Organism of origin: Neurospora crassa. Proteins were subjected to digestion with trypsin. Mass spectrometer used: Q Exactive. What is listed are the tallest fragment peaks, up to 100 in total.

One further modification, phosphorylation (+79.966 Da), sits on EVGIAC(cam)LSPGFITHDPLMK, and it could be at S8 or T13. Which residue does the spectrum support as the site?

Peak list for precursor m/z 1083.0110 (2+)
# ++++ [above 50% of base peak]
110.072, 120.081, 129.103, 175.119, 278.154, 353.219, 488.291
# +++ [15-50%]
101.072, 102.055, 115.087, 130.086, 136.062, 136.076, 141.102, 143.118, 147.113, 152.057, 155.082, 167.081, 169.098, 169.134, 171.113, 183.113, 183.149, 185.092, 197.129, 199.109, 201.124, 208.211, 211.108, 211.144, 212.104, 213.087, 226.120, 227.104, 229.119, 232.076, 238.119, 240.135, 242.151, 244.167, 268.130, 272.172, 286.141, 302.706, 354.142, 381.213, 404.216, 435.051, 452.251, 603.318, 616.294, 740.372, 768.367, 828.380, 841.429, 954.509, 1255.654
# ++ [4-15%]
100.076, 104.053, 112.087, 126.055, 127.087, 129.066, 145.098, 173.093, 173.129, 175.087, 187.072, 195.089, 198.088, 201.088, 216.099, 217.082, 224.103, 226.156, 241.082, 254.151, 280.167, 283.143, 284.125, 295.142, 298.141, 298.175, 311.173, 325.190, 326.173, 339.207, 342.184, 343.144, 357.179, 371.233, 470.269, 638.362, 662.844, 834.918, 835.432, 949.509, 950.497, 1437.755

Site: S8. Peptide: EVGIAC(cam)LS(ph)PGFITHDPLMK. What is seen for y7 at 841.429, y8 at 954.509 and y11 at 1255.654 fits S8 and does not fit T13.

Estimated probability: 0.99
Annotation: 488.29 y4 | 120.08 imm F | 129.10 y1-H2O | 110.07 imm H | 278.15 y2 | 286.14 b3 | 381.21 b4-H2O | 147.11 y1 | 201.12 a2 | 211.11 b2-H2O | 841.43 y7 | 268.13 b3-H2O | 768.37 y13²⁺ | 130.09 y1-NH3 | 1255.65 y11 | 452.25 b5-H2O | 229.12 b2 | 102.06 a1 | 740.37 y6 | 242.15 internal GIA | 354.14 internal THD | 954.51 y8 | 603.32 y5 | 326.17 internal DPL | 104.05 imm M | 662.84 y12-H3PO4²⁺ | 834.92 y15-H3PO4²⁺ | 342.18 internal PLM | 1437.76 y13-H3PO4